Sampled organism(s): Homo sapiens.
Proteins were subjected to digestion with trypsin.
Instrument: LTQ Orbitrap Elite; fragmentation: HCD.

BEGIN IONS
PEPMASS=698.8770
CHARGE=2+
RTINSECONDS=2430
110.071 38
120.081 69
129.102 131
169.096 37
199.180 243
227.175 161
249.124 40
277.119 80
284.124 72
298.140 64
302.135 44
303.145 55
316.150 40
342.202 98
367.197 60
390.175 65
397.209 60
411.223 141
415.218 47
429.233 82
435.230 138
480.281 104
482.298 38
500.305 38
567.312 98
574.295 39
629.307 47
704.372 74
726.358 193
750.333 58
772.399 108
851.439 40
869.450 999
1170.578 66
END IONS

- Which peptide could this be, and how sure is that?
  LLDSVPPTAISHF (confidence 0.99)

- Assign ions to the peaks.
  303.145  y2
390.175  y3
574.295  y5
772.399  y7
869.450  y8
435.230  y8++
1170.578  y11
227.175  b2
342.202  b3
429.233  b4
851.439  y8-H2O
411.223  b4-H2O
199.180  a2
284.124  int DSV-H2O
298.140  int LDS-H2O
302.135  int DSV
316.150  int LDS
367.197  int PPTA
415.218  int LDSV
480.281  int PPTAI
567.312  int PPTAIS
110.071  immonium H
120.081  immonium F